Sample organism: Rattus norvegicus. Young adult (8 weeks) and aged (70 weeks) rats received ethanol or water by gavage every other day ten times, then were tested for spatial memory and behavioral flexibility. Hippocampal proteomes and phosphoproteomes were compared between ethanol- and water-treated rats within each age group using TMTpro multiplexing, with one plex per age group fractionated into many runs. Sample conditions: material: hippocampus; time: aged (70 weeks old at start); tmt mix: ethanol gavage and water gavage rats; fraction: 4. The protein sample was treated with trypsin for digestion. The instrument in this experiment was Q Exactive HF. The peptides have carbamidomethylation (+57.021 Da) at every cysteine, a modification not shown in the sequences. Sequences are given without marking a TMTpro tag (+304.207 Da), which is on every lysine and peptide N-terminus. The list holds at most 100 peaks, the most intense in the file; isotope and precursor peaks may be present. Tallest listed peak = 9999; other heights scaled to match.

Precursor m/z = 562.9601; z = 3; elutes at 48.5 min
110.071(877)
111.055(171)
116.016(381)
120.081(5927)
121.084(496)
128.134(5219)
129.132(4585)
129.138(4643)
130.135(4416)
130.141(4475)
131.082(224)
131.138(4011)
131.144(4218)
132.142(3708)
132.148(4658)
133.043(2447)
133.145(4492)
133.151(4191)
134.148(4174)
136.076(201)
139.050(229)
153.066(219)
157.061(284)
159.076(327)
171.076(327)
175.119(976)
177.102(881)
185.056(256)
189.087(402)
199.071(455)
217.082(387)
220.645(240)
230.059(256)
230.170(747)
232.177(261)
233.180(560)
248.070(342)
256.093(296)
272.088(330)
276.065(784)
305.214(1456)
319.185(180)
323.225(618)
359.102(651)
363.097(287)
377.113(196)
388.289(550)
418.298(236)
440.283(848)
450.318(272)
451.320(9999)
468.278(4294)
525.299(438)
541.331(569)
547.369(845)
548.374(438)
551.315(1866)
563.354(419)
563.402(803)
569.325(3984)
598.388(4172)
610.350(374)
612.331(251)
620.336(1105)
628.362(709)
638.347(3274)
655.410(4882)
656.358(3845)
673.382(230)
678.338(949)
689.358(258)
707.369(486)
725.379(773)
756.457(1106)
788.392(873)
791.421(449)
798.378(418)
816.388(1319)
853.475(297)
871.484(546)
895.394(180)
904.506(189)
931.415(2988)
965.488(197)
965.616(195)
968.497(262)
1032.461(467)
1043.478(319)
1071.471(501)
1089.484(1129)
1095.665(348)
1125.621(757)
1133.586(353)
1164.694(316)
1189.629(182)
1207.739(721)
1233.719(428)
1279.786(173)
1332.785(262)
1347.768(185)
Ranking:
- YTSCDTGFK (confidence 99%)
PTMs: only the fixed ones
Precursor mass error: +0.3 ppm
Backbone bonds with an ion: 8 of 8
Protein: Cytosolic purine 5'-nucleotidase (Nt5c2, D3ZMY7)
Position in protein: 178-186
Taxon: Rattus norvegicus
Order not shown by the fragments: none
Assigned peaks:
mz,ion
451.320,y1
598.388,y2
655.410,y3
756.457,y4
871.484,y5
468.278,b1
569.325,b2
656.358,b3
816.388,b4
931.415,b5
1032.461,b6
1089.484,b7
853.475,y5-H2O
551.315,b2-H2O
638.347,b3-H2O
798.378,b4-H2O
1071.471,b7-H2O
440.283,a1
541.331,a2
628.362,a3
788.392,a4
131.082,int TG-CO
159.076,int TG
171.076,int TS-H2O
189.087,int TS
199.071,int DT-H2O
217.082,int DT
230.059,int SC-H2O
248.070,int SC
276.065,int CD
359.102,int CDT-H2O
363.097,int SCD
377.113,int CDT
120.081,F immonium
133.043,C(cam) immonium
136.076,Y immonium
305.214,intact tag
128.134,reporter ion
129.132,reporter ion
129.138,reporter ion
130.135,reporter ion
130.141,reporter ion
131.138,reporter ion
131.144,reporter ion
132.142,reporter ion
132.148,reporter ion
133.145,reporter ion
133.151,reporter ion
134.148,reporter ion
121.084,F immonium isotope